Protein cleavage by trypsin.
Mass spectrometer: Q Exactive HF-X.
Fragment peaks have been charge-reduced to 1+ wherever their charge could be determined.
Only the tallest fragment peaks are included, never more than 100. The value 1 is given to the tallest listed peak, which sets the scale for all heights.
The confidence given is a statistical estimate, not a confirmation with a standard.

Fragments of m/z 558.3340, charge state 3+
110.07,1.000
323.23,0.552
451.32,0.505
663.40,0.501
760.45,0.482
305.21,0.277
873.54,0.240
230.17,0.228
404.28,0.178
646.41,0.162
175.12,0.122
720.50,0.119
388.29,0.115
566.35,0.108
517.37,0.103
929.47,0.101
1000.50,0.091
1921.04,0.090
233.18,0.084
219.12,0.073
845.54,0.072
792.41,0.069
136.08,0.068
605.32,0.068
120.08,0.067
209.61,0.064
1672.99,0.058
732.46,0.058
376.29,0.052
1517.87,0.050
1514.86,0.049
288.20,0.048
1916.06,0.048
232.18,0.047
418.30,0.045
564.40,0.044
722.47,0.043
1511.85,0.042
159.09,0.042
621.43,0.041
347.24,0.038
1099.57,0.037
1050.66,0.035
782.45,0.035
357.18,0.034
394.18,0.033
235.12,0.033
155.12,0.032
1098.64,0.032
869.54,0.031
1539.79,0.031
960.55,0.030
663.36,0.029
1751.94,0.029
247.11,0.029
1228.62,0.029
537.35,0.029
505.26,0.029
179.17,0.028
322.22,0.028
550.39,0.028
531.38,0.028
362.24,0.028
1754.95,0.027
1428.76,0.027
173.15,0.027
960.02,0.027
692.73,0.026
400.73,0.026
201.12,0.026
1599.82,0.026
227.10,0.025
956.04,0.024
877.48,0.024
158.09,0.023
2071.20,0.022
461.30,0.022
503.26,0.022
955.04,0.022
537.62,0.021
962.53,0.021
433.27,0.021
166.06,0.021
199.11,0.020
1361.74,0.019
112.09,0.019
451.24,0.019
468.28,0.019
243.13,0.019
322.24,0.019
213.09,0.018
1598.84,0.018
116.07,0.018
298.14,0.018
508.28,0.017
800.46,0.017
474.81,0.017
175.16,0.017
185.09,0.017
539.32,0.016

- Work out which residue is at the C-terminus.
  K = lysine.

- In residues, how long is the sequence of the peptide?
  The peptide is 9 residues long.

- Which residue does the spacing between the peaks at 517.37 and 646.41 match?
  For a gap of 129.04, the match is glutamate (E), with residue mass 129.04.

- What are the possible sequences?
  {"[+304.2071]-VIENIHPDK[+304.2071]": "99%"}

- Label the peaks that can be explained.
  imm(H) 110.07 | internal-PD-CO 185.09 | internal-PD 213.09 | internal-HP 235.12 | internal-IE 243.13 | intact tag 305.21 | a_1 376.29 | y_4^2 400.73 | b_1 404.28 | y_1 451.32 | b_2 517.37 | y_2 566.35 | b_3 646.41 | y_3 663.40 | a_4 732.46 | b_4 760.45 | y_4-H2O 782.45 | y_4 800.46 | a_5 845.54 | b_5 873.54 | precursor 1672.99